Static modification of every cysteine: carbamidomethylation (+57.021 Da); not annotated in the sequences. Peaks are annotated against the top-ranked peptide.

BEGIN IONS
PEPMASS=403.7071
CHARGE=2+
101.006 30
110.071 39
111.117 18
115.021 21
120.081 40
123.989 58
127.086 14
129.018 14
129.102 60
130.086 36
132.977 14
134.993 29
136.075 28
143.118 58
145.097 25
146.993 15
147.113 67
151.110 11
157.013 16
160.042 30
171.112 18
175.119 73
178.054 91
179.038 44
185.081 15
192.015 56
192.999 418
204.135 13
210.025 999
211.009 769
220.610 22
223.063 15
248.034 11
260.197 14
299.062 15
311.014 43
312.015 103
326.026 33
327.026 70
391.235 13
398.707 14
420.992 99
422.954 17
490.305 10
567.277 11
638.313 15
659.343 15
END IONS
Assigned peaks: 147.11 (y1 +K) | 260.20 (y2 +I) | 391.24 (y3 +M) | 490.31 (y4 +V) | 129.10 (y1-H2O) | 130.09 (y1-NH3)
Proposed peptide: NSDVMIK
Match confidence: 0.90
Modifications: none
Formula: C33H59N9O12S
Calculated mass: 805.4004 Da
Mass error: -0.9 ppm
Share of listed intensity explained: 5%
Cleavages seen: 4 of 6
Measured neutral mass: 805.400 Da

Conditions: Protease for the digest: trypsin. Instrument of acquisition: Orbitrap Fusion. Multiply charged fragments may be listed at their singly charged m/z, since the data were charge-deconvoluted.